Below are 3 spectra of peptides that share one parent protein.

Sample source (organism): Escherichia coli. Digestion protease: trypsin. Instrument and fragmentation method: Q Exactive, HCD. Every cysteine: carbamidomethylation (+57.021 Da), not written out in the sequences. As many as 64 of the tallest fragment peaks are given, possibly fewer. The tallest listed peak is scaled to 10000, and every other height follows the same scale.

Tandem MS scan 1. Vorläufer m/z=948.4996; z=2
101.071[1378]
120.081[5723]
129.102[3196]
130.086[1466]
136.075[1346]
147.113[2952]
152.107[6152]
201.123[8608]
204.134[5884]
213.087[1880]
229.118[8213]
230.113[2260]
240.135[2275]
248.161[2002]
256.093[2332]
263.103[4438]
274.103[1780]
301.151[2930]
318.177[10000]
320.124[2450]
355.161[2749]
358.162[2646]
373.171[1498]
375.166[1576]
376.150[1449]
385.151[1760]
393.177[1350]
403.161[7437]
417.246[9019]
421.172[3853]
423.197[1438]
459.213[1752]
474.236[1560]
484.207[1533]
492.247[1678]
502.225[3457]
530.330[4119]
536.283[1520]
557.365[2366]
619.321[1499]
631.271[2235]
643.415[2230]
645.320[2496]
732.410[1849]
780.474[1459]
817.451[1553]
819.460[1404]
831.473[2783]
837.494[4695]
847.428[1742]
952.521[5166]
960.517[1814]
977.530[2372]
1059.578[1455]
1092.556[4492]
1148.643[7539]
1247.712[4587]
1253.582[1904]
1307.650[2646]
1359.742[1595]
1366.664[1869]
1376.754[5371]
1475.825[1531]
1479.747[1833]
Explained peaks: 147.113 is y1, 204.134 is y2, 318.177 is y3, 417.246 is y4, 530.330 is y5, 643.415 is y6, 780.474 is y7, 837.494 is y8, 952.521 is y9, 1148.643 is y10, 1247.712 is y11, 1376.754 is y12, 1475.825 is y13, 817.451 is y15^2, 263.103 is b2, 320.124 is b3, 421.172 is b4, 1253.582 is b11, 1366.664 is b12, 1479.747 is b13, 129.102 is y1-H2O, 130.086 is y1-NH3, 301.151 is y3-NH3, 403.161 is b4-H2O, 502.225 is b5-H2O, 631.271 is b6-H2O, 393.177 is a4, 201.123 is internal TV, 229.118 is internal VE, 256.093 is internal DGT-H2O, 274.103 is internal DGT, 373.171 is internal DGTV, 423.197 is internal DGHL, 120.081 is imm F
What it could be:
* FDGTVEVK[+68.0262]DGHLIVNGK, probability 0.99

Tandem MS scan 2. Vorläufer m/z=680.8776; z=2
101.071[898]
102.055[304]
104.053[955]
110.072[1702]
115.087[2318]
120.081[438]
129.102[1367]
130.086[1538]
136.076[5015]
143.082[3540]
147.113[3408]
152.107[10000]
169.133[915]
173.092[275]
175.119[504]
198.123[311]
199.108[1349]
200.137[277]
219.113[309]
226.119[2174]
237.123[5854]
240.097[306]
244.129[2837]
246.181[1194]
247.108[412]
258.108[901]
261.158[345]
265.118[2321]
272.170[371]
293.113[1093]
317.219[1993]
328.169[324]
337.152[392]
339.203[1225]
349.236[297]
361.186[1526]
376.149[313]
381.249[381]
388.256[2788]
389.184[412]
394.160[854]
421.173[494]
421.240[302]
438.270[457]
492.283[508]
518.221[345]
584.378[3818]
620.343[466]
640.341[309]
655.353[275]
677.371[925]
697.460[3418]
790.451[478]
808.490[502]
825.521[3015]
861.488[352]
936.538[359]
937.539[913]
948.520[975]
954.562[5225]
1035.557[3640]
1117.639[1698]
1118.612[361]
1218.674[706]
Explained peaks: 147.113 is y1, 246.181 is y2, 317.219 is y3, 388.256 is y4, 584.378 is y5, 697.460 is y6, 349.236 is y6^2, 825.521 is y7, 954.562 is y8, 1218.674 is y10, 143.082 is b2, 244.129 is b3, 129.102 is y1-H2O, 130.086 is y1-NH3, 808.490 is y7-NH3, 937.539 is y8-NH3, 226.119 is b3-H2O, 389.184 is b4-H2O, 518.221 is b5-H2O, 115.087 is a2, 173.092 is internal AT, 237.123 is internal TY-CO, 240.097 is internal EQ-H2O, 247.108 is internal TY-H2O, 258.108 is internal EQ, 265.118 is internal TY, 293.113 is internal YE, 339.203 is internal K[+68.0262]AA, 376.149 is internal TYE-H2O, 381.249 is internal IK[+68.0262]A, 394.160 is internal TYE, 421.173 is internal YEQ, 438.270 is internal QIK[+68.0262], 101.071 is imm Q, 102.055 is imm E, 136.076 is imm Y
What it could be:
* AATYEQIK[+68.0262]AAVK, probability 0.99

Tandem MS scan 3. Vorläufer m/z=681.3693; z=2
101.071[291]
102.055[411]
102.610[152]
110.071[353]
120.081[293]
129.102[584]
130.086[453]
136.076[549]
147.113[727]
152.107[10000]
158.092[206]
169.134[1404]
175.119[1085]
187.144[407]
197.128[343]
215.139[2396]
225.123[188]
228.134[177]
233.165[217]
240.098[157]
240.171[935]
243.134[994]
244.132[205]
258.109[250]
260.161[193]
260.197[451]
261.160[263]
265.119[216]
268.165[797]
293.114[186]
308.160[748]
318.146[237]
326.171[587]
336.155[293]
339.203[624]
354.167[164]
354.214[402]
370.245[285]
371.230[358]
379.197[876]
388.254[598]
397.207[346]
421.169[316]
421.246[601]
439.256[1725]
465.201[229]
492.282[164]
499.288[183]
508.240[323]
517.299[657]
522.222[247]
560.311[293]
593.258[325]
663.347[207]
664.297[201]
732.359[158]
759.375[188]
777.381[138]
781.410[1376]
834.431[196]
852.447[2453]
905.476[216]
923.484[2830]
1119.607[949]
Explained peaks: 147.113 is y1, 260.197 is y2, 388.254 is y3, 517.299 is y4, 781.410 is y6, 852.447 is y7, 923.484 is y8, 1119.607 is y9, 560.311 is y9^2, 243.134 is b2, 439.256 is b3, 129.102 is y1-H2O, 130.086 is y1-NH3, 370.245 is y3-H2O, 371.230 is y3-NH3, 499.288 is y4-H2O, 834.431 is y7-H2O, 905.476 is y8-H2O, 225.123 is b2-H2O, 421.246 is b3-H2O, 492.282 is b4-H2O, 215.139 is a2, 240.098 is internal EQ-H2O, 240.171 is internal K[+68.0262]A-CO, 244.132 is internal AAT, 258.109 is internal EQ, 265.119 is internal TY, 268.165 is internal K[+68.0262]A, 293.114 is internal YE, 308.160 is internal EK[+68.0262]-H2O, 318.146 is internal ATY-H2O, 326.171 is internal EK[+68.0262], 336.155 is internal ATY, 339.203 is internal K[+68.0262]AA, 379.197 is internal EK[+68.0262]A-H2O, 397.207 is internal EK[+68.0262]A, 465.201 is internal ATYE, 522.222 is internal TYEQ, 101.071 is imm Q, 102.055 is imm E, 136.076 is imm Y
What it could be:
* LEK[+68.0262]AATYEQIK, probability 0.99

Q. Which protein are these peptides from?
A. Glyceraldehyde-3-phosphate dehydrogenase A (gapA, P0A9B4).

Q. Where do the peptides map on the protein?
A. FDGTVEVKDGHLIVNGK (54-70), LEKAATYEQIK (247-257), AATYEQIKAAVK (250-261).

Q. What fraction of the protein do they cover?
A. Coverage 10% (32/331 residues).